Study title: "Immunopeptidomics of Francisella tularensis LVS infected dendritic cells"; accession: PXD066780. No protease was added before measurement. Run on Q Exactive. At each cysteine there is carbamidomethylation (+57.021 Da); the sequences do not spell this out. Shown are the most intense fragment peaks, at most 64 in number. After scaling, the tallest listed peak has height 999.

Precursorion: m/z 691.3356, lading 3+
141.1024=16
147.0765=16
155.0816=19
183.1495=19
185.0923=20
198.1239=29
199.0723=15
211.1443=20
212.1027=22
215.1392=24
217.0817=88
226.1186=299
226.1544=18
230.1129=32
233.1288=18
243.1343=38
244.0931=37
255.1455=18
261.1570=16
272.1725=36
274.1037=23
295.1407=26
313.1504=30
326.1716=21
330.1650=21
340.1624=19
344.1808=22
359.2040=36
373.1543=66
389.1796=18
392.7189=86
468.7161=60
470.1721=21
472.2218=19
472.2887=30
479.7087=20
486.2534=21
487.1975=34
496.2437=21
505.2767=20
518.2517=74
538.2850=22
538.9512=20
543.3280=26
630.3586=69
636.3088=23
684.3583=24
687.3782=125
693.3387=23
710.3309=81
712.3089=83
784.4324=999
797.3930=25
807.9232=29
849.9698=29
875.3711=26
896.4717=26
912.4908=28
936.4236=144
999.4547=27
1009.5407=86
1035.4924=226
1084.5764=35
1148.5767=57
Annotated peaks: 272.17 y2, 359.20 y3, 472.29 y4, 543.33 y5, 630.36 y6, 687.38 y7, 784.43 y8, 392.72 y8++, 912.49 y9, 1009.54 y10, 505.28 y10++, 212.10 b2, 340.16 b3, 487.20 b4, 712.31 b6, 875.37 b7, 255.15 y2-NH3, 470.17 b4-NH3, 999.45 b9-CH4SO, 155.08 internal PG, 185.09 internal SP, 198.12 internal PQ-CO, 226.12 internal PQ, 295.14 internal SPQ-H2O, 313.15 internal SPQ, 373.15 internal PQM[Oxidation], 389.18 internal PQY
Best hit: NPQM[Oxidation]PQYTSPQPGSALSPR 99%
Formula: C88H138N26O30S
Calculated monoisotopic mass: 2070.9793 Da
Cleavages seen: 14 of 18
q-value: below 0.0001
Species: Mus musculus
Precursor neutral mass: 2070.985 Da
Order not shown by the fragments: N1-P2, P5-Q6, T8-S9, P18-R19